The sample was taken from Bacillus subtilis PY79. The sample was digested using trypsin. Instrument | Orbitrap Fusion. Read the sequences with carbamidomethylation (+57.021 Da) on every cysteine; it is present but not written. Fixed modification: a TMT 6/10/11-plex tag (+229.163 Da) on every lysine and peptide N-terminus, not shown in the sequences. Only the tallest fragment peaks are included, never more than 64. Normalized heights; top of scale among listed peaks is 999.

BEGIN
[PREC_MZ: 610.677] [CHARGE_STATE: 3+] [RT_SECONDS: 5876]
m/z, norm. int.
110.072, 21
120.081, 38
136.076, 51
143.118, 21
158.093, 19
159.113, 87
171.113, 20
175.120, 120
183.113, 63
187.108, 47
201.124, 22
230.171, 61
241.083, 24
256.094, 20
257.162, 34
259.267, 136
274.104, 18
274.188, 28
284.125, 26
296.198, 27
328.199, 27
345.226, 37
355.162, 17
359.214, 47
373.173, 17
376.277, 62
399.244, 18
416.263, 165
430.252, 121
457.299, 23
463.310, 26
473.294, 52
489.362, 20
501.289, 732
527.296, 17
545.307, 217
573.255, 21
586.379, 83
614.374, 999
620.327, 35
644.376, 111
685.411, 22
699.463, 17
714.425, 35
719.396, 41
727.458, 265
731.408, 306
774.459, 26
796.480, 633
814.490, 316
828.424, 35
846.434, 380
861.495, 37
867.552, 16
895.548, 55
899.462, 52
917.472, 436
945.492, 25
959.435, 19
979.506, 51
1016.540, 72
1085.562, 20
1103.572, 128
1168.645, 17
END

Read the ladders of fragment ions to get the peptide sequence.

For the precursor at m/z 610.677 in charge state 3+, the neutral mass is 1829.009 Da.

Reading the y ions from the C-terminus, with water plus a proton (19.018) as the start:
y1 175.120: +156.102 = R
y2 274.188: +99.068 = V
y3 345.226: +71.038 = A
y4 416.263: +71.037 = A
y5 545.307: +129.044 = E
y6 644.376: +99.069 = V
y7 731.408: +87.032 = S
y8 846.434: +115.026 = D
y9 917.472: +71.038 = A
y10 1016.540: +99.068 = V
y11 1103.572: +87.032 = S
Gap between the last y ion and the whole peptide (MH+): 726.44 = an unresolved gap

b ions: N-terminus first, starting mass one proton (1.007):
b1 359.214: +358.207 = E with the terminal +229.16
b2 430.252: +71.038 = A
b3 501.289: +71.037 = A
b4 614.374: +113.085 = L/I
b5 727.458: +113.084 = L/I
b6 814.490: +87.032 = S

Peptide matched to the spectrum: EAAIISVADSVEAAVR, computed mass 1829.010 Da. Caveat: nothing in these steps tells L from I.

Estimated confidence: 99%
Peak assignments:
- 175.120: y1 +R
- 274.188: y2 +V
- 345.226: y3 +A
- 416.263: y4 +A
- 545.307: y5 +E
- 644.376: y6 +V
- 731.408: y7 +S
- 846.434: y8 +D
- 917.472: y9 +A
- 1016.540: y10 +V
- 1103.572: y11 +S
- 359.214: b1 +E
- 430.252: b2 +A
- 501.289: b3 +A
- 614.374: b4 +I
- 727.458: b5 +I
- 814.490: b6 +S
- 158.093: y1-NH3
- 257.162: y2-NH3
- 328.199: y3-NH3
- 527.296: y5-H2O
- 828.424: y8-H2O
- 899.462: y9-H2O
- 1085.562: y11-H2O
- 796.480: b6-H2O
- 895.548: b7-H2O
- 1168.645: b10-H2O
- 473.294: a3
- 586.379: a4
- 699.463: a5
- 143.118: VA-CO internal
- 159.113: SV-CO internal
- 171.113: VA internal
- 183.113: IS-H2O internal
- 187.108: SV internal
- 201.124: IS internal
- 256.094: ADS-H2O internal
- 274.104: ADS internal
- 373.173: SVAD internal
- 230.171: tag ion